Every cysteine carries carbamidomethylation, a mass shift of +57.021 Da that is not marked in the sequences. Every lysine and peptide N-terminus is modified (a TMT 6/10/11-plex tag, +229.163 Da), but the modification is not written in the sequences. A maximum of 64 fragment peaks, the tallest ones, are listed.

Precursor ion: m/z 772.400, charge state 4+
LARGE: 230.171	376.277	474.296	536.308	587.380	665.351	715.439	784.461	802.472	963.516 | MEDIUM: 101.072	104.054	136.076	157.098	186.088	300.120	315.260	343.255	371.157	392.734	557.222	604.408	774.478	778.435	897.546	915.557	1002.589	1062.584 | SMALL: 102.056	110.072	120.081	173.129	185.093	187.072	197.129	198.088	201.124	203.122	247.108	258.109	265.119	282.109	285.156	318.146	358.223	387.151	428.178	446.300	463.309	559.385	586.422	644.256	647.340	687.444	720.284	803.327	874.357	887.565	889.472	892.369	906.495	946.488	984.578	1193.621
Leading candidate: LMLQSISPSDAGEYTAMVGQLECK - 99%
Modified residues: only the fixed ones
Molecular formula: C127[13C]8H222N30[15N]2O43S3
Calculated monoisotopic mass: 3085.5540 Da
Matched intensity: 90%
Cleavages seen: 15 of 23
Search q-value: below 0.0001
Protein: Titin (Ttn, A2ASS6)
Location: 2857-2880
Taxon: Mus musculus
Fragment ions:
474.296: b2
536.308: y2
802.472: b5
587.380: b3
715.439: b4
665.351: y3
230.171: cleaved tag
784.461: b5-H2O
376.277: y1
963.516: y6
343.255: b1
778.435: y4
1002.589: b7
300.120: int. PSD
136.076: Y immonium
915.557: b6
101.072: Q immonium
104.054: M immonium
897.546: b6-H2O
557.222: int. PSDAGE
371.157: int. PSDA
315.260: a1
774.478: a5
157.098: int. VG
186.088: int. GQ
1062.584: y7
687.444: a4
282.109: int. PSD-H2O
647.340: y3-H2O
559.385: a3
173.129: int. SI-CO
201.124: int. SI
185.093: int. SP
887.565: a6
247.108: int. YT-H2O
984.578: b7-H2O
187.072: int. DA
446.300: a2
906.495: y5
1193.621: y8
285.156: int. VGQ
428.178: int. PSDAG
258.109: int. AGE
387.151: int. SPSD
946.488: y6-NH3
102.056: E immonium
889.472: y5-NH3
265.119: int. YT

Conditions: Organism: Mus musculus. Sample conditions: material: skeletal muscle. Digestion enzyme: trypsin. Instrument | Q Exactive HF.